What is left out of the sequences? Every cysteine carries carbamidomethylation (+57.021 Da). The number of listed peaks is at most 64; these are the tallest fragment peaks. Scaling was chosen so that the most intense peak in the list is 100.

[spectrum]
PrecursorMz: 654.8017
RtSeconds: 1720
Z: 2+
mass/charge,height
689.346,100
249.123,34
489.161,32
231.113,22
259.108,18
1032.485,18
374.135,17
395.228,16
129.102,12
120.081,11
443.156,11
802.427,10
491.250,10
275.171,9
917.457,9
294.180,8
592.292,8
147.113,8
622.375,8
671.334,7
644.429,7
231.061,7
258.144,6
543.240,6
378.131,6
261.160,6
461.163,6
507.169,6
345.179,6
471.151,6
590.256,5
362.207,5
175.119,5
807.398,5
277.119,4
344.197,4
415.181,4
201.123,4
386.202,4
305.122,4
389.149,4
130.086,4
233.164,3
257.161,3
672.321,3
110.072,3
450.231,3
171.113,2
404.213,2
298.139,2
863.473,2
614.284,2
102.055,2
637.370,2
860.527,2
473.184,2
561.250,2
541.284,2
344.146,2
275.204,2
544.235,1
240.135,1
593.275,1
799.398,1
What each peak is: y1 +K = 147.113 | y2 +Q = 275.171 | y3 +E = 404.213 | y4 +S = 491.250 | y5 +T = 592.292 | y6 +P = 689.346 | y6^2 = 345.179 | y7 +L = 802.427 | y8 +D = 917.457 | y9 +D = 1032.485 | b2 +EF = 277.119 | b4 +DD = 507.169 | y1-H2O = 129.102 | y1-NH3 = 130.086 | y2-H2O = 257.161 | y2-NH3 = 258.144 | y3-H2O = 386.202 | y6-H2O = 671.334 | y6-NH3 = 672.321 | y8-H2O^2 = 450.231 | b2-H2O = 259.108 | b3-H2O = 374.135 | b4-H2O = 489.161 | a1 = 102.055 | a2 = 249.123 | internal-DD = 231.061 | internal-DDL = 344.146 | internal-FDD = 378.131 | internal-PTSE = 415.181 | internal-PTSEQ = 543.240 | imm F = 120.081
Ranked matches:
1. EFDDLPTSEQK (confidence 99%)
Modifications: none
Molecular formula: C56H85N13O23
Calculated mass: 1307.5881 Da
Intensity explained: 71%
Bond coverage: 9 of 10
Protein match: Calcium-transporting ATPase (PSYICH_LOCUS15424, A0A9P0DBF1)
Protein's organism: Psylliodes chrysocephalus
Observed mass: 1307.589 Da
Order not shown by the fragments: E1-F2

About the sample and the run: The sample was sourced from Psylliodes chrysocephalus. Digestion enzyme: trypsin. Note that the data were acquired on Q Exactive with HCD fragmentation.